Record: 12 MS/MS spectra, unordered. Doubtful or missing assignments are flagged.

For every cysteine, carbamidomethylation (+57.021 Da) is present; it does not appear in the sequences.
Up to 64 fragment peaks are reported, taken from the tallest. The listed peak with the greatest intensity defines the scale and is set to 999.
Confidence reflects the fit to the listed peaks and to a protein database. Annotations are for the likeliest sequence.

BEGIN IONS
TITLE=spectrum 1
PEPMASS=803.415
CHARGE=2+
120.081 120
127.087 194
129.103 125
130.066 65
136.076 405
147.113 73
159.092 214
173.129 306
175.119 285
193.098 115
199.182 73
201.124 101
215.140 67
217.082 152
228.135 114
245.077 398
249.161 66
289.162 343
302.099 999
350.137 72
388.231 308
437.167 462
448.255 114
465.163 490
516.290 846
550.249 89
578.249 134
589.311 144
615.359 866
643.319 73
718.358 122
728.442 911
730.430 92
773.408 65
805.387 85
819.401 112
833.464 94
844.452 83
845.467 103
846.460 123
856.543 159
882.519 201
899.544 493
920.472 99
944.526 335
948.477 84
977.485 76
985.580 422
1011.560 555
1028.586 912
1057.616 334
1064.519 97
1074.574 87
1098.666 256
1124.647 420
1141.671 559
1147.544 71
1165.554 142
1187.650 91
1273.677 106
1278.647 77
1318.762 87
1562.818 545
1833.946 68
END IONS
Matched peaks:
175.119,y1+ +R
289.162,y2+ +N
388.231,y3+ +V
516.290,y4+ +Q
615.359,y5+ +V
728.442,y6+ +L
899.544,y7+ +K[+43.0058]
1028.586,y8+ +E
1141.671,y9+ +I
245.077,b2+ +DE
302.099,b3+ +G
465.163,b4+ +Y
578.249,b5+ +I
882.519,y7-NH3+
1011.560,y8-NH3+
1124.647,y9-NH3+
217.082,a2+
437.167,a4+
550.249,a5+
228.135,int(VQ)
350.137,int(EGY)
136.076,imm. Y
Peptide matches:
#1 DEGYIEK[+43.0058]LVQVNR: highly likely
Observed mass: 1604.815 Da

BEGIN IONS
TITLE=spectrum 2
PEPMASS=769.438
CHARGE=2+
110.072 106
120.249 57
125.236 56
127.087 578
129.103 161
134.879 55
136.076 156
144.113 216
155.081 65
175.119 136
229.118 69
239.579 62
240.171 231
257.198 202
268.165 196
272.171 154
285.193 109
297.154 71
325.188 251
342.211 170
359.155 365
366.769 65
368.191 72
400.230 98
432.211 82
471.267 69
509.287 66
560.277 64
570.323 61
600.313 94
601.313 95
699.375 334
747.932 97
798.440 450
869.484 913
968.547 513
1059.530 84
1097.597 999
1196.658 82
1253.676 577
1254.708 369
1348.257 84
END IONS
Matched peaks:
175.119,y1+ +R
272.171,y2+ +P
400.230,y3+ +Q
471.267,y4+ +A
600.313,y5+ +E
699.375,y6+ +V
798.440,y7+ +V
869.484,y8+ +A
968.547,y9+ +V
1097.597,y10+ +E
1196.658,y11+ +V
1253.676,y12+ +G
285.193,b2+ +K[+43.0058]L
342.211,b3+ +G
570.323,b5+ +VE
268.165,b2-NH3+
325.188,b3-NH3+
144.113,a1+
257.198,a2+
229.118,int(VE)
297.154,int(AQP)
Peptide matches:
#1 K[+43.0058]LGVEVAVVEAQPR: more likely than not
#2 [+43.0058]-KLGVEVAVVEAQPR: less likely
Observed mass: 1536.861 Da

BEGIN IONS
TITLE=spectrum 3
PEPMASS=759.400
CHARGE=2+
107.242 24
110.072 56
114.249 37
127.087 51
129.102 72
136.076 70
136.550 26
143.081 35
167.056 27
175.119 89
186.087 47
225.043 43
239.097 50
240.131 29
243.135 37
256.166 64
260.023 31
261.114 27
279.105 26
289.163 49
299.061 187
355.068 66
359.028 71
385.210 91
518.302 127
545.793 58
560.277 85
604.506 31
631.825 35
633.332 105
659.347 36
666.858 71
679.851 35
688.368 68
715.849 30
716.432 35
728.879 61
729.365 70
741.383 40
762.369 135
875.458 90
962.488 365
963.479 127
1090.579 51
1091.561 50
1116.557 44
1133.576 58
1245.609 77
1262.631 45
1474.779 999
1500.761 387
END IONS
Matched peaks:
175.119,y1+ +R
289.163,y2+ +N
518.302,y4+ +TK
633.332,y5+ +D
762.369,y6+ +E
875.458,y7+ +L
962.488,y8+ +S
1133.576,y9+ +K[+43.0058]
1262.631,y10+ +E
631.825,y10++
688.368,y11++ +L
143.081,b2+ +AA
256.166,b3+ +L
385.210,b4+ +E
1116.557,y9-NH3+
1245.609,y10-NH3+
679.851,y11-NH3++
Peptide matches:
#1 AALEK[+43.0058]SLEDTKNR: highly likely
Observed mass: 1516.785 Da

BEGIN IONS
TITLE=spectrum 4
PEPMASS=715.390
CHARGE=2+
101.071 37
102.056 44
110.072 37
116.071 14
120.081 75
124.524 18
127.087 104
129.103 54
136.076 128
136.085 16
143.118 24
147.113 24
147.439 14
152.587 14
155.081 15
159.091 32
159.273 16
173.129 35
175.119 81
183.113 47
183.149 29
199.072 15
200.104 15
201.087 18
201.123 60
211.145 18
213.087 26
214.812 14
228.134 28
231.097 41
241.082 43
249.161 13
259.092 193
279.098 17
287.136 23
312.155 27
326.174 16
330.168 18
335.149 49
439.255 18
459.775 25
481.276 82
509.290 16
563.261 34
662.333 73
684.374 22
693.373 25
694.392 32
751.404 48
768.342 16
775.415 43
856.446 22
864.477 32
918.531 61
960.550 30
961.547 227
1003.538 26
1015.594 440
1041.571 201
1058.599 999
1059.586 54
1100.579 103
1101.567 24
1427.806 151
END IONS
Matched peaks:
175.119,y1+ +R
509.290,y3+ +K[+43.0058]Y
751.404,y5+ +LE
864.477,y6+ +L
961.547,y7+ +P
481.276,y7++
1058.599,y8+ +P
259.092,b2+ +EE
1041.571,y8-NH3+
241.082,b2-H2O+
102.056,a1+
231.097,a2+
183.149,int(LP-CO)
211.145,int(LP)
136.076,imm. Y
Peptide matches:
#1 EELPPLLEK[+43.0058]YR: highly likely
Observed mass: 1428.765 Da

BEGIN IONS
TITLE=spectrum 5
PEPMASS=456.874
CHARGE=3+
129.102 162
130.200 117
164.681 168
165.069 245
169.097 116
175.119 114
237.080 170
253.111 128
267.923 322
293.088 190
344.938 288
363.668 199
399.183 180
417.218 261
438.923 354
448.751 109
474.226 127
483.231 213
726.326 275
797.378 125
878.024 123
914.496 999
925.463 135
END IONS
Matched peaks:
175.119,y1+ +R
417.218,y4+ +GNA
726.326,y7+ +N[+0.9840]GH
363.668,y7++
399.183,y8++ +A
483.231,y10++ +PA
Peptide matches:
#1 M[+15.9949]QQPAAN[+0.9840]GHGNAR: more likely than not
Observed mass: 1367.600 Da

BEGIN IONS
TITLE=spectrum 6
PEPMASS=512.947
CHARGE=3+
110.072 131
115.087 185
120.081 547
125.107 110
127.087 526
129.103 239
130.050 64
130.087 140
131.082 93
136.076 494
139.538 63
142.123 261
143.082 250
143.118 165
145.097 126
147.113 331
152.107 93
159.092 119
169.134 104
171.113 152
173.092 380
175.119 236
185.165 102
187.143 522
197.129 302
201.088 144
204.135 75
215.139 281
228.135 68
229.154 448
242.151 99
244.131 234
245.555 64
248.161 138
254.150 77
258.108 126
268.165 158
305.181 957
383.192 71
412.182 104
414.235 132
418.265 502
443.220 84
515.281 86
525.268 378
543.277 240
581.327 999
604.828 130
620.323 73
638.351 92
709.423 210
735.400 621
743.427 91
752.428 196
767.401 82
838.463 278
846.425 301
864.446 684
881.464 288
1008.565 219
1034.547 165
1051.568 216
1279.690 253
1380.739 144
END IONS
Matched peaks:
147.113,y1+ +K
248.161,y2+ +T
305.181,y3+ +G
418.265,y4+ +L
581.327,y5+ +Y
752.428,y6+ +K[+43.0058]
881.464,y7+ +E
1051.568,y9+ +GL
215.139,b2+ +LT
543.277,b6+
129.103,y1-H2O+
130.087,y1-NH3+
735.400,y6-NH3+
864.446,y7-NH3+
1034.547,y9-NH3+
197.129,b2-H2O+
268.165,b3-H2O+
525.268,b6-H2O+
638.351,b7-H2O+
187.143,a2+
515.281,a6+
115.087,int(AA-CO)
143.082,int(AA)
143.118,int(GL-CO)
145.097,int(TA-CO)
171.113,int(GL)
173.092,int(TA)
201.088,int(AE)
244.131,int(TAA)
258.108,int(AEG)
414.235,int(LEK[+43.0058])
136.076,imm. Y
Peptide matches:
#1 LTAAEGLEK[+43.0058]YLGTK: highly likely
Observed mass: 1535.819 Da

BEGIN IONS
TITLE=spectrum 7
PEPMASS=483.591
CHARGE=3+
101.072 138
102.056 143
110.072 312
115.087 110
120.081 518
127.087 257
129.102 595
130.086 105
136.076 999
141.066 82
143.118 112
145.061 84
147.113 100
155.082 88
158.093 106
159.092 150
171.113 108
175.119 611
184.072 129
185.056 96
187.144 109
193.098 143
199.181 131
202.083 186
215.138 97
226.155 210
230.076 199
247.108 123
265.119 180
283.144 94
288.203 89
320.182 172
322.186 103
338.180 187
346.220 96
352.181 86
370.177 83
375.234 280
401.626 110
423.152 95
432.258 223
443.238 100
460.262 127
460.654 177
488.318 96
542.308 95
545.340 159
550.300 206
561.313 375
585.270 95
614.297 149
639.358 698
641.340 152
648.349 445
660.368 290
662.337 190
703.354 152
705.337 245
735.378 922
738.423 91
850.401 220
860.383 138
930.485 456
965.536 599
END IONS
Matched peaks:
175.119,y1+ +R
346.220,y2+ +K[+43.0058]
705.337,y5+ +PM[+15.9949]D
930.485,y7+ +PK
660.368,y10++ +YII
158.093,y1-NH3+
443.238,y3-H2O+
641.340,y5-CH4SO+
102.056,a1+
265.119,a2+
585.270,int(PKPM[+15.9949]D)
136.076,imm. Y
Peptide matches:
#1 EYIIPKPM[+15.9949]DK[+43.0058]R: highly likely
Observed mass: 1447.751 Da

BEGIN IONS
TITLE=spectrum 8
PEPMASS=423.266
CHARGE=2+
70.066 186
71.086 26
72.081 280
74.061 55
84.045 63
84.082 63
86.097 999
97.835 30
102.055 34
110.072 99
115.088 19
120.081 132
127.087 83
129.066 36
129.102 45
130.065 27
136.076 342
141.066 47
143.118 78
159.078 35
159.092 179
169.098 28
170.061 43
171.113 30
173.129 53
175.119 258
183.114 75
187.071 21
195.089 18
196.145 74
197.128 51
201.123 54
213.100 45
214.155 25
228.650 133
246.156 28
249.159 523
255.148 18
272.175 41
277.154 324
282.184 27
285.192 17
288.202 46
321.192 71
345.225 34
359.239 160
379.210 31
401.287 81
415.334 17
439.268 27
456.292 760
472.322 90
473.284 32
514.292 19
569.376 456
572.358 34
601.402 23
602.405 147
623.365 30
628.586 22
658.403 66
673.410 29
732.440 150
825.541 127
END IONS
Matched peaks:
175.119,y1+ +R
288.202,y2+ +I
359.239,y3+ +A
456.292,y4+ +P
228.650,y4++
569.376,y5+ +L
285.192,y5++
732.440,y6+ +Y
277.154,b2+ +LY
439.268,y4-NH3+
249.159,a2+
169.098,int(PA)
70.066,imm. P
86.097,imm. L/I
136.076,imm. Y
Peptide matches:
#1 LYLPAIR: highly likely
Observed mass: 844.517 Da

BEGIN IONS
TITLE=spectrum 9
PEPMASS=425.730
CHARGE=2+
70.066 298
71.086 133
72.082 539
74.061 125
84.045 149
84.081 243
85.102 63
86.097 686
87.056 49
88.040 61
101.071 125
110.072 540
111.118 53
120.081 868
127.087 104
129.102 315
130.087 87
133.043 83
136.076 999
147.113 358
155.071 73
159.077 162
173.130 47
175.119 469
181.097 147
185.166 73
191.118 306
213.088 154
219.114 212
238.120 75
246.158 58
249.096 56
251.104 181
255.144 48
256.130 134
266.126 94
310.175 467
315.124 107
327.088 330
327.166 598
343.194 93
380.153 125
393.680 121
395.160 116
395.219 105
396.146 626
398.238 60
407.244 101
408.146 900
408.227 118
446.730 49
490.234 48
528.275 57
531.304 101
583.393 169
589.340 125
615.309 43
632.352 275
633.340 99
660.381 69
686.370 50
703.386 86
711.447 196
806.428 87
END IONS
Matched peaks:
175.119,y1+ +R
246.158,y2+ +A
531.304,y4+ +NK[+43.0058]
632.352,y5+ +T
703.386,y6+ +A
219.114,b2+ +FA
686.370,y6-NH3+
343.194,y6-H2O++
191.118,a2+
74.061,imm. T
87.056,imm. N
120.081,imm. F
Peptide matches:
#1 FATNK[+43.0058]AR: more likely than not
Observed mass: 849.445 Da

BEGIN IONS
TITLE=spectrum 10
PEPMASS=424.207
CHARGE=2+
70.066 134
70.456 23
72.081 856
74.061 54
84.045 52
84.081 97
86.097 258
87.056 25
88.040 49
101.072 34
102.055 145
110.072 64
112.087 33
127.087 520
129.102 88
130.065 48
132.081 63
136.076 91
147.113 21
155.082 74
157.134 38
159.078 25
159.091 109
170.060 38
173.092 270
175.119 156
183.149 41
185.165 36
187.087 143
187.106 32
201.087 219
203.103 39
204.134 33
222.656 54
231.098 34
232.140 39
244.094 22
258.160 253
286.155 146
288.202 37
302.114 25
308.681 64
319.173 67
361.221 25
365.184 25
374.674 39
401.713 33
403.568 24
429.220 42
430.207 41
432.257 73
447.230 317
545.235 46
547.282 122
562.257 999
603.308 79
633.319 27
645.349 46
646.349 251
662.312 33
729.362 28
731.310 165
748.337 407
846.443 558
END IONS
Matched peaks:
175.119,y1+ +R
232.140,y2+ +G
319.173,y3+ +S
447.230,y4+ +Q
562.257,y5+ +D
748.337,y6+ +W
374.674,y6++
286.155,b2+ +VW
429.220,y4-H2O+
430.207,y4-NH3+
545.235,y5-NH3+
731.310,y6-NH3+
258.160,a2+
244.094,int(DQ)
302.114,int(WD)
72.081,imm. V
84.045,imm. Q-NH3
88.040,imm. D
101.072,imm. Q
112.087,imm. R-NH3
159.091,imm. W
Peptide matches:
#1 VWDQSGR: almost certain
Observed mass: 846.399 Da

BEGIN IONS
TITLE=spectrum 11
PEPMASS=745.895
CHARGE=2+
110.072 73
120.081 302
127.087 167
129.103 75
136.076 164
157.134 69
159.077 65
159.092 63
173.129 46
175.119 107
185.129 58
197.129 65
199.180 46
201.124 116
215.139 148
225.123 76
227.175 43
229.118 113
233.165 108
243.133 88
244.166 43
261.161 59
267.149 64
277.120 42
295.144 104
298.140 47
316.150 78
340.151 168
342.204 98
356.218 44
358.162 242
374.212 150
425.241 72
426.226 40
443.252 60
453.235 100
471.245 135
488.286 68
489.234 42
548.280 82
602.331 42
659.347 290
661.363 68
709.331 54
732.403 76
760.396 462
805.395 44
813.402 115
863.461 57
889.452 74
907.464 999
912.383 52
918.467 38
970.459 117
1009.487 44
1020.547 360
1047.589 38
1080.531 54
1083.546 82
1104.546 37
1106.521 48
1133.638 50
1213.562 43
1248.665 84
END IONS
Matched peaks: nothing assigned
Peptide matches: unassigned
Observed mass: 1489.775 Da

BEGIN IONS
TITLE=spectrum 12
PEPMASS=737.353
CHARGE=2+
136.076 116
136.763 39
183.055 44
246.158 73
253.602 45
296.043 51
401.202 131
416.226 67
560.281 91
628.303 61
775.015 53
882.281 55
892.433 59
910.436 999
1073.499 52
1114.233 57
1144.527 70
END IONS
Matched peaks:
416.226,y4+
628.303,y6+ +PN[+0.9840]
910.436,y9+ +PAN
1073.499,y10+ +Y
1144.527,y11+ +A
401.202,b4+
892.433,y9-H2O+
136.076,imm. Y
Peptide matches:
#1 VTEAYPANPN[+0.9840]GSPR: highly likely
Observed mass: 1472.691 Da

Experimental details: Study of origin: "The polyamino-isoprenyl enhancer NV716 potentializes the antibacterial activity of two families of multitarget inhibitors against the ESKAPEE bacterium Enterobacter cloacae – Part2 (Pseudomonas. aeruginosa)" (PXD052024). Organism of origin: Pseudomonas aeruginosa BWHPSA046. The digesting enzyme was trypsin. MS used: Q Exactive Plus. Fragment peaks have been charge-reduced to 1+ wherever their charge could be determined.